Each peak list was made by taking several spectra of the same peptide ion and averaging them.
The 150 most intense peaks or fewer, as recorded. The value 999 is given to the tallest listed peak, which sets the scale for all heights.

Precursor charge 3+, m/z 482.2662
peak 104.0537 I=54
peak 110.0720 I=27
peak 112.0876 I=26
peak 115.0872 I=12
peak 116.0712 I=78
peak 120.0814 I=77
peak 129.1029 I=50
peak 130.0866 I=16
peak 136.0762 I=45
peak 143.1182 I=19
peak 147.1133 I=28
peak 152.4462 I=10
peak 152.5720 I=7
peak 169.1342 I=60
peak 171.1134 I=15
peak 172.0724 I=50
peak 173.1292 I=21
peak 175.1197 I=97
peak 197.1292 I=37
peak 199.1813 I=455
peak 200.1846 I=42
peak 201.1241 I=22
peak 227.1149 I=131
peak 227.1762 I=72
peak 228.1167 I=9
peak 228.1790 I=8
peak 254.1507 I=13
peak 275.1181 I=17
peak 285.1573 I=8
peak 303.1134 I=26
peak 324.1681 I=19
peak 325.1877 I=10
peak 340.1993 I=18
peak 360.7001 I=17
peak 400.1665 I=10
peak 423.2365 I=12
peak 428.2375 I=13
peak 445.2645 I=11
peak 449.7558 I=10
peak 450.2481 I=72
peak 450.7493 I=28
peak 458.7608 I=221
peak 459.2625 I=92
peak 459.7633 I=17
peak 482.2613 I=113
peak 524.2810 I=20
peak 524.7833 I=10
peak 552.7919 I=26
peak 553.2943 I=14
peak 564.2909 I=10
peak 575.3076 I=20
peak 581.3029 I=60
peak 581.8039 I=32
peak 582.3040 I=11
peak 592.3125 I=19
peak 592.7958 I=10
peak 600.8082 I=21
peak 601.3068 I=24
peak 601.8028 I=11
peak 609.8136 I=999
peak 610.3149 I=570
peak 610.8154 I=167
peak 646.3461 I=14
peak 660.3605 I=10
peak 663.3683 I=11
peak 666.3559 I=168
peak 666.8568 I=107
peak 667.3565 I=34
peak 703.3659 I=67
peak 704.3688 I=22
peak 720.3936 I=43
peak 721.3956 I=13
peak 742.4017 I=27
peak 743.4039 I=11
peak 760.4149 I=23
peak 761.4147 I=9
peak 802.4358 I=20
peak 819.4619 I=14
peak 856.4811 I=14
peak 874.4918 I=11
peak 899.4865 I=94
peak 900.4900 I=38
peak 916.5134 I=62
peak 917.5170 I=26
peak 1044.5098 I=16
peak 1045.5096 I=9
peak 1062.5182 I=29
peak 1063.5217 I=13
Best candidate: IIGGGMPVGAFGGRR, probability 0.99
PTMs: none
Intensity explained: 84%
Cleavages seen: 11 of 14
From protein: Glutamate-1-semialdehyde 2,1-aminomutase (hemL, P23893)
Organism: Escherichia coli
Stretches of unproven order: A10-F11, G12-R14
Interpreted peaks:
y13^2	609.81
y13^2 13C	610.31
a2	199.18
y9^2	458.76
y14^2	666.36
y13^2 13C2	610.82
parent^3	482.26
y14^2 13C	666.86
y1	175.12
y9-NH3	899.49
y9^2 13C	459.26
F immonium	120.08
y9-NH3^2	450.25
b2	227.18
y7-NH3	703.37
y9	916.51
y12^2	581.30
int(PV-CO)	169.13
M immonium	104.05
int(GGG)	172.07
y7	720.39
a2 13C	200.18
y9-NH3 13C	900.49
int(PV)	197.13
y14^2 13C2	667.36
y12^2 13C	581.80
y9-NH3^2 13C	450.75
int(GGGM)	303.11
y11^2	552.79
y9 13C	917.52
R-NH3 immonium	112.09
y7-NH3 13C	704.37
y8-NH3	802.44
y10^2	524.28
y5-NH3	575.31
int(IG-CO)	143.12
y7^2	360.70
y9^2 13C2	459.76
int(IG)	171.11
y6-NH3	646.35
y8	819.46
y11^2 13C	553.29
y4-NH3	428.24
y7 13C	721.40
int(PVG)	254.15
y6	663.37
y12^2 13C2	582.30
y4	445.26
int(PVGA)	325.19
y10^2 13C	524.78
b2 13C	228.18
int(IGGG)	285.16

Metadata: The sample under study is from Escherichia coli. How were the ions fragmented? By HCD.